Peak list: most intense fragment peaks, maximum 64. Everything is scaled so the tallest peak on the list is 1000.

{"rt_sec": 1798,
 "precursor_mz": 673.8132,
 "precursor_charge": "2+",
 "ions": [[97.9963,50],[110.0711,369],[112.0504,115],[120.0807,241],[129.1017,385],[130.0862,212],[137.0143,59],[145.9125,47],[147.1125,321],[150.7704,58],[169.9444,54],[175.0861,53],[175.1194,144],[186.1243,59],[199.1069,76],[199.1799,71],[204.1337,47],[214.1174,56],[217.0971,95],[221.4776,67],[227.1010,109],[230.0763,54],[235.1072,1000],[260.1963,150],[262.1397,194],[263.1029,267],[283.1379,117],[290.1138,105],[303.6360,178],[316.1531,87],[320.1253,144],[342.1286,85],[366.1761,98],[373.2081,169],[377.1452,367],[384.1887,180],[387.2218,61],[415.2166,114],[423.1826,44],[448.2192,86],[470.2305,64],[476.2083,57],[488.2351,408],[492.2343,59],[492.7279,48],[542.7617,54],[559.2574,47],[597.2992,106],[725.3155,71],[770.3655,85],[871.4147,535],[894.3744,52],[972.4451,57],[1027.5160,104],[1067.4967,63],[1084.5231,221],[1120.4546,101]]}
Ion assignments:
235.1072	a2
871.4147	y8
488.2351	y4
129.1017	y1-H2O
377.1452	b4
147.1125	y1
263.1029	b2
120.0807	Imm-F
1084.5231	y11
130.0862	y1-NH3
262.1397	y2
384.1887	internal TN[Ammonia-loss]GK
320.1253	b3
283.1379	internal N[Ammonia-loss]GK
227.1010	internal PE
1027.5160	y10
448.2192	a5
342.1286	internal PED
770.3655	y7
199.1069	internal PE-CO
470.2305	y4-H2O
186.1243	internal GK
476.2083	b5
214.1174	internal GGV
542.7617	y11++
559.2574	b6-H2O
Best match: DFGGVTN[Ammonia-loss]GKPEDK (0.70)
Precursor neutral mass: 1345.612 Da

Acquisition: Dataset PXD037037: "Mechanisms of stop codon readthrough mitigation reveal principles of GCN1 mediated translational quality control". Species in the dataset: Caenorhabditis elegans and Homo sapiens. Digestion was done with trypsin. The measurements used Q Exactive HF as the mass spectrometer and HCD for fragmentation.